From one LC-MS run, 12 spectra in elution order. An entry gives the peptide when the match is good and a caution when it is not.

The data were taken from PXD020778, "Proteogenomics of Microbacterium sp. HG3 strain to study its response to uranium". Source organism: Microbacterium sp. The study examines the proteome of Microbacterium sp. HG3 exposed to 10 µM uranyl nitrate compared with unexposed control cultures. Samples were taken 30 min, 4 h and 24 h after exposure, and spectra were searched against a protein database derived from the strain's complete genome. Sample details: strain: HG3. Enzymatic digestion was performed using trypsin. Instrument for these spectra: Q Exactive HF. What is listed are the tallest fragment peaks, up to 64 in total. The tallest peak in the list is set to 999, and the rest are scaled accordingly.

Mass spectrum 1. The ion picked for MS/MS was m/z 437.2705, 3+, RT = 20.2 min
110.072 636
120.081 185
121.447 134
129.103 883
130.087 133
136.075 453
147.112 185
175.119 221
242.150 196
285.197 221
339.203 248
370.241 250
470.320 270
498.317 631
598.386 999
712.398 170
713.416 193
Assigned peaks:
ion	m/z
y1-H2O	129.103
y1-NH3	130.087
y1	147.112
b2	285.197
int. PLQ	339.203
y3-H2O	370.241
a4	470.320
b4	498.317
y5	598.386
b6	712.398
y6	713.416
Match: RKNVVDPLQLK [90%]
Protein: Transcription-repair-coupling factor (mfd, A0AAD3ZZ97)

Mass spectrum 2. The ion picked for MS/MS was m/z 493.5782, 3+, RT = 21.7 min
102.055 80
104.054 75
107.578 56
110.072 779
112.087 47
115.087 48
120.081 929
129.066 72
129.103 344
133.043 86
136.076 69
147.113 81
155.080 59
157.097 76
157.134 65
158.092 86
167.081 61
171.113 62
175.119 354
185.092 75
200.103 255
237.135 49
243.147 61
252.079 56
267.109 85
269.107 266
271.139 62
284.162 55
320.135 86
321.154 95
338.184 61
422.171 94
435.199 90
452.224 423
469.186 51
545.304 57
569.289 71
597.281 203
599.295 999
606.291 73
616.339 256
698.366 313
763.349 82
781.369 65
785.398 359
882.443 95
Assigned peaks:
ion	m/z
Imm-E	102.055
Imm-M	104.054
Imm-H	110.072
Imm-R-NH3	112.087
Imm-F	120.081
Imm-Y	136.076
int. PS-CO	157.097
y1-NH3	158.092
int. PS-H2O	167.081
y1	175.119
int. PS	185.092
int. HE	267.109
int. MH	269.107
int. PSV	284.162
y2-NH3	321.154
y2	338.184
y3-NH3	435.199
y3	452.224
int. MHEA	469.186
a5	569.289
b5	597.281
y4	599.295
y5	698.366
b7-H2O	763.349
b7	781.369
y6	785.398
y7	882.443
Match: KMHEAPSVFNYR [99%]

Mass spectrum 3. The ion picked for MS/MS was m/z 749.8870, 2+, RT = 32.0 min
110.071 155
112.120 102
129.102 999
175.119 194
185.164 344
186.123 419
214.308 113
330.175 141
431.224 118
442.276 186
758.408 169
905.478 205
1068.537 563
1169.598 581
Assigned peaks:
ion	m/z
y1	175.119
int. GK	186.123
b4	330.175
b5	431.224
y4	442.276
y7	758.408
y8	905.478
y9	1068.537
y10	1169.598
Match: SGGKTYFNTTPLGR [90%]
Protein: Argininosuccinate synthase (argG, A0ACD4B6H0)

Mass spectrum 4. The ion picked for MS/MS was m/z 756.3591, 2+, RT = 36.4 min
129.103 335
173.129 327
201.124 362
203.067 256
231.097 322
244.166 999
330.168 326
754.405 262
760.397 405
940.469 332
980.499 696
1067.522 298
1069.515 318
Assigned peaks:
ion	m/z
y1-H2O	129.103
a2	173.129
b2	201.124
int. SD	203.067
y2	244.166
y7	760.397
y9	980.499
y10	1067.522
Match: LSDESGYAM[Oxidation]LNAPK [90%]
Likely co-fragmented peptide: TEVIEGEPMTLHR, 2+, precursor 756.38. Ions: b2 231.097, b3 330.168, y6 754.405, y8 940.469, y9 1069.515

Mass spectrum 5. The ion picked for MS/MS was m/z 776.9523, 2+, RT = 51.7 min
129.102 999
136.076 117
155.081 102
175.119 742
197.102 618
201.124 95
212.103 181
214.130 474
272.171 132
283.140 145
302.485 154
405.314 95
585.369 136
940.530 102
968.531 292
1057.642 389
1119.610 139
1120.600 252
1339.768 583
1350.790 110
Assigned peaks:
ion	m/z
Imm-Y	136.076
y1	175.119
b2-NH3	197.102
int. TV	201.124
int. PN	212.103
b2	214.130
int. PNA	283.140
y5	585.369
a9	940.530
b9	968.531
y9	1057.642
y12	1339.768
Match: GRPNAPYLVPITVR [80%]; else GRPNAPYLVPLTVR [10%]
These differ only by I and L, which have the same mass.

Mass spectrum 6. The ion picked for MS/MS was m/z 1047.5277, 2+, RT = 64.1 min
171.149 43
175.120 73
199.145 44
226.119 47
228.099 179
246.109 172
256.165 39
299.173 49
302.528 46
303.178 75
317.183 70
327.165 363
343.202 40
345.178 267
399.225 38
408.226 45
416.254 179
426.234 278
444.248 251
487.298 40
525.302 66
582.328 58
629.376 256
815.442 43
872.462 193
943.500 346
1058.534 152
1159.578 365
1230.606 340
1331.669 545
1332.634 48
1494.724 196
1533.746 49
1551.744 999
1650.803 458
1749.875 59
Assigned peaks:
ion	m/z
int. VV-CO	171.149
y1	175.120
int. VV	199.145
b3-H2O	228.099
b3	246.109
int. VVG	256.165
y3	303.178
a4	317.183
b4-H2O	327.165
int. GSVV	343.202
b4	345.178
a5	416.254
b5-H2O	426.234
b5	444.248
y5	487.298
b6-H2O	525.302
b7-H2O	582.328
y7	629.376
y9	815.442
y10	872.462
y11	943.500
y12	1058.534
y13	1159.578
y14	1230.606
y15	1331.669
b15-H2O	1332.634
y16	1494.724
y17-H2O	1533.746
y17	1551.744
y18	1650.803
y19	1749.875
Match: TGSVVVGYTATDAGADAAALGAR [99%]
Protein: Universal stress protein (NMQ05_14305, A0ACD4B3Q7)

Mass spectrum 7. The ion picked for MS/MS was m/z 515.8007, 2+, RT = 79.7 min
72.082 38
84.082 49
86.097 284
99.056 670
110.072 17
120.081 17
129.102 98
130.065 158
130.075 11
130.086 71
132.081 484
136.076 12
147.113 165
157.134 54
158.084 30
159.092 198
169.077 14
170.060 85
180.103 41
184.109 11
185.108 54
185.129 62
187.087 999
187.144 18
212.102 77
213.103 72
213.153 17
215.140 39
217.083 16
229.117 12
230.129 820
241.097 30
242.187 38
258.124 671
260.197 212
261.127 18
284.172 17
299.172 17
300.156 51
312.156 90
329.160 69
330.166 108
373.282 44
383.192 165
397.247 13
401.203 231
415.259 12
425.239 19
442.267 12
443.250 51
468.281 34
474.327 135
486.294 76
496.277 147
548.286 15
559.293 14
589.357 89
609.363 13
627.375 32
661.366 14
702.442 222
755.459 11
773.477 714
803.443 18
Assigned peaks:
ion	m/z
Imm-K-NH3	84.082
Imm-L/I	86.097
y1-H2O	129.102
y1-NH3	130.086
y1	147.113
int. AL-CO	157.134
Imm-W	159.092
int. AL	185.129
int. TI-CO	187.144
int. TI	215.140
int. DT	217.083
int. LD	229.117
a2	230.129
y2-H2O	242.187
b2	258.124
y2	260.197
int. ALD	300.156
int. LDT-H2O	312.156
b3	329.160
int. LDT	330.166
y3	373.282
int. ALDT	401.203
int. LDTI	443.250
y4	474.327
y5	589.357
y6	702.442
y7-H2O	755.459
y7	773.477
Match: AWALDTIIK [99%]
Likely co-fragmented peptide: LM[Oxidation]LANLAAALYTHK, 3+, precursor 515.95. Ions: b2 261.127, y2 284.172, y4 548.286, b5 559.293, y5 661.366, y7 803.443

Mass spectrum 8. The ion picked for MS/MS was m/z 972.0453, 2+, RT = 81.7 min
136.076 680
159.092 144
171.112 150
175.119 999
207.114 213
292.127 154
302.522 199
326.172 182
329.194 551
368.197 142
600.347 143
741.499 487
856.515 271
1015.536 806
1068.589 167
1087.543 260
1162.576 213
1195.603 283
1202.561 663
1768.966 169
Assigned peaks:
ion	m/z
Imm-Y	136.076
y1	175.119
y7	741.499
y8	856.515
y10	1068.589
b11	1087.543
b12	1202.561
b18	1768.966
Match: YGGALASVRPDDLAAIVVR [60%]; else none of these [40%]

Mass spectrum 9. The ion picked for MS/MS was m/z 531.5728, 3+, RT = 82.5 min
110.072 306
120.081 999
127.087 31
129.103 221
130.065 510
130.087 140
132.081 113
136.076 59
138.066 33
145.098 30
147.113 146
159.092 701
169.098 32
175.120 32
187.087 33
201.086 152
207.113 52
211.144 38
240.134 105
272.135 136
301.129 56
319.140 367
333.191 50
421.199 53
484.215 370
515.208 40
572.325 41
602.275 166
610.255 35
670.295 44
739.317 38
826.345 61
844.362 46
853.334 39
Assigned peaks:
ion	m/z
Imm-H	110.072
Imm-F	120.081
Imm-Y	136.076
Imm-W	159.092
b2	272.135
y2-H2O	301.129
y2	319.140
int. PWH	421.199
b4	484.215
y4	602.275
b5	670.295
b6-H2O	739.317
b7-H2O	826.345
b7	844.362
Match: RDPDWSSFPWHY [90%]

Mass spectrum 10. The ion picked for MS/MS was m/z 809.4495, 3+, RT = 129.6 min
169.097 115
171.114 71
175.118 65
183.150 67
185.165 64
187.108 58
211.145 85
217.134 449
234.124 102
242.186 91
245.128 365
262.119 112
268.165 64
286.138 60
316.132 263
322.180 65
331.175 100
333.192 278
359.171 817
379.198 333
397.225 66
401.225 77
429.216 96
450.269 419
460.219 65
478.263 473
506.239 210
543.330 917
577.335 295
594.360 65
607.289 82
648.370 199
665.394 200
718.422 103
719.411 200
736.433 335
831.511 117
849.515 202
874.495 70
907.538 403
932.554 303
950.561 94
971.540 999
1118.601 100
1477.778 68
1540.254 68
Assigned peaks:
ion	m/z
int. PA	169.097
int. LG	171.114
int. PL-CO	183.150
int. PL	211.145
int. PF-CO	217.134
int. FN-CO	234.124
int. PF	245.128
int. FN	262.119
int. PLG	268.165
int. PAM[Oxidation]	316.132
b3-NH3	322.180
y2	333.192
int. PFN	359.171
b4-NH3	379.198
int. PLW	397.225
int. PAM[Oxidation]I	429.216
int. TPFN	460.219
b5-NH3	478.263
int. PFNF	506.239
y4	543.330
b6-NH3	577.335
b6	594.360
b7-NH3	648.370
b7	665.394
b8-H2O	718.422
b8-NH3	719.411
b8	736.433
b9-H2O	831.511
b9	849.515
y7	874.495
y8-CH4SO	907.538
b10-H2O	932.554
b10	950.561
y8	971.540
y9	1118.601
Match: QPLGVVAAITPFNFPAM[Oxidation]IPLWK [90%]

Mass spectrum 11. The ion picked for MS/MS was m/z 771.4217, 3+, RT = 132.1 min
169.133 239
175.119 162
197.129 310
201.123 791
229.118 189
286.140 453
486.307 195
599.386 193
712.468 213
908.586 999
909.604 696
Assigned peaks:
ion	m/z
int. PV-CO	169.133
y1	175.119
int. PV	197.129
a2	201.123
b2	229.118
b3	286.140
y4	486.307
y5	599.386
y6	712.468
y8	908.586
Match: DLGFAADIAEATGTAPVLLPTLR [90%]

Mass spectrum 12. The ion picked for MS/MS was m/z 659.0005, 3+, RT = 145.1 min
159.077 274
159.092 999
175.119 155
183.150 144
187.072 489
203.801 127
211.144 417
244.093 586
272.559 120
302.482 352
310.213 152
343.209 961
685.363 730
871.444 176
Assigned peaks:
ion	m/z
a2	159.077
Imm-W	159.092
y1	175.119
int. PL-CO	183.150
b2	187.072
int. PL	211.144
b3	244.093
int. PLV	310.213
y3	343.209
y7	685.363
y8	871.444
Match: DAGAPLVFWFWGGIDPAR [90%]